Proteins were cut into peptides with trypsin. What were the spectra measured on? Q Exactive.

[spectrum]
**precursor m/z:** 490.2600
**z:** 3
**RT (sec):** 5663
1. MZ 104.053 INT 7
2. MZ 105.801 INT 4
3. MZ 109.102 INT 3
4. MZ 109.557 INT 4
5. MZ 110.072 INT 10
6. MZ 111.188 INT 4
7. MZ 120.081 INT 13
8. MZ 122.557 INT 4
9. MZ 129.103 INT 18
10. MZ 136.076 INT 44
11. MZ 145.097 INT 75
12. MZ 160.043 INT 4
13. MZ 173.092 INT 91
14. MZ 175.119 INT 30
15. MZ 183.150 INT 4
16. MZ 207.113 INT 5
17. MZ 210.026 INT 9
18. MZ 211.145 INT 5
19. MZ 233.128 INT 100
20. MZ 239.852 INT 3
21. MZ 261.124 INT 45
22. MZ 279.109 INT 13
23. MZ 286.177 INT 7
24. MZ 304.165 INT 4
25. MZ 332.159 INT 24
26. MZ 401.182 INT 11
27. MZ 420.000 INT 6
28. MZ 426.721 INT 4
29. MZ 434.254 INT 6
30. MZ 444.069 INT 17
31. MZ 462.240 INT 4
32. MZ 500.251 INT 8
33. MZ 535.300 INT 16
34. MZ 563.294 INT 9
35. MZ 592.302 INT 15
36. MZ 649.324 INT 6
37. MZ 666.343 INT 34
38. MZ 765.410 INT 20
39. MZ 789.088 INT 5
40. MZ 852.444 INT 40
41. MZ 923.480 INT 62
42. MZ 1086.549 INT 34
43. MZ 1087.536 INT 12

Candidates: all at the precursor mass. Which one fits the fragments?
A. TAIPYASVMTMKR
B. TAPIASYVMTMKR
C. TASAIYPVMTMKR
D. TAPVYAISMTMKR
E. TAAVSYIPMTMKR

Final answer: A, TAIPYASVMTMKR.

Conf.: 0.99
Fragment annotation:
m/z 233.128: int. PY-CO
m/z 173.092: b2
m/z 145.097: a2
m/z 923.480: y8
m/z 261.124: int. PY
m/z 136.076: imm Y
m/z 852.444: y7
m/z 666.343: y5
m/z 1086.549: y9
m/z 175.119: y1
m/z 332.159: int. PYA
m/z 765.410: y6
m/z 535.300: y4
m/z 592.302: y10²⁺
m/z 104.053: imm M
m/z 286.177: b3
m/z 434.254: y3
m/z 211.145: int. IP
m/z 426.721: y7²⁺
m/z 183.150: int. IP-CO
m/z 462.240: y8²⁺